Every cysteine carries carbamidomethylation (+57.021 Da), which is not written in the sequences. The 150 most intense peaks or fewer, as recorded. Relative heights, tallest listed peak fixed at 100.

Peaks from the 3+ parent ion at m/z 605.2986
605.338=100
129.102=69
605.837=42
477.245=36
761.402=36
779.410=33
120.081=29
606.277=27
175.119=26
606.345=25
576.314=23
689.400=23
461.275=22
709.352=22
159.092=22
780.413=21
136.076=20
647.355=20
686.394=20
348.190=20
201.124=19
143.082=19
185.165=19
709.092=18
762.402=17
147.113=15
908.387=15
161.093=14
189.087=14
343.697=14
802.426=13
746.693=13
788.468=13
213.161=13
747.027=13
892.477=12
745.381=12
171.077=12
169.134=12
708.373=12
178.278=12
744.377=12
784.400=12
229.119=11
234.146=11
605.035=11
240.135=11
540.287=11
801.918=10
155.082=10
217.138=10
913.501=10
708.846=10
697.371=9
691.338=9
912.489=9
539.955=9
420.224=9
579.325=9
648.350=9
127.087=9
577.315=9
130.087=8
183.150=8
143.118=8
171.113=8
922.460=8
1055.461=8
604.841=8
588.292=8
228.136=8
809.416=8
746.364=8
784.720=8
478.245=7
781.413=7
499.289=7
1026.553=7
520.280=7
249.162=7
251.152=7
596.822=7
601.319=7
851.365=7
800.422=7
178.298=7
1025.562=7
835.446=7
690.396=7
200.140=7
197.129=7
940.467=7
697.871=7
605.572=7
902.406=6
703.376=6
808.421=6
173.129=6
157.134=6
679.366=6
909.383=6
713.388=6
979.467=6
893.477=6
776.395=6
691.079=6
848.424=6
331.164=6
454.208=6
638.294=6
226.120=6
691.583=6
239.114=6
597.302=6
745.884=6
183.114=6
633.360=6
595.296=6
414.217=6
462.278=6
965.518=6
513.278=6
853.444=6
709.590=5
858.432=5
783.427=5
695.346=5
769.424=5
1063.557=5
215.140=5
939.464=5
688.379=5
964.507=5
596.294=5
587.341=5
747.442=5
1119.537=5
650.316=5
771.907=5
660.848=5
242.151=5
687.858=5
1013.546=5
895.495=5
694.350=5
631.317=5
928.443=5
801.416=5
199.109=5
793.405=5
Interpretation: VEKYISDSMNWLNSK (prob. 0.99)
Modified residues: none
Formula: C80H124N20O26S
Calculated mass: 1812.8716 Da
Backbone bonds with an ion: 11 of 14
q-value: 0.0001
Species: Mus musculus
Precursor neutral mass: 1812.874 Da
Identified fragments:
129.102  y1-H2O
761.402  y6
461.275  y4
159.092  imm W
136.076  imm Y
647.355  y5
348.190  y3
201.124  a2
762.402  y6 isotope
147.113  y1
744.377  y6-NH3
784.400  y13-H2O 2+
229.119  b2
234.146  y2
130.087  y1-NH3
922.460  b8
520.280  b4
703.376  b6-NH3
979.467  y8
331.164  y3-NH3
633.360  b5
414.217  internal NWL
462.278  y4 isotope
793.405  y13 2+

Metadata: Biological source: Mus musculus. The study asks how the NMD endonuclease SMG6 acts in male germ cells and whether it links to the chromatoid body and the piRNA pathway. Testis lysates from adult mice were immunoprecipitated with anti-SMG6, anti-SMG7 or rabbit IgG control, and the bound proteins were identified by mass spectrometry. Sample details: material: chromatoid body from testis; genotype: control (Smg6 floxed, Ngn3-Cre negative); extract: DDX4 immunoprecipitation (chromatoid body isolation). The peptides come from proteins digested with trypsin. MS instrument: LTQ Orbitrap Elite | fragmentation: HCD.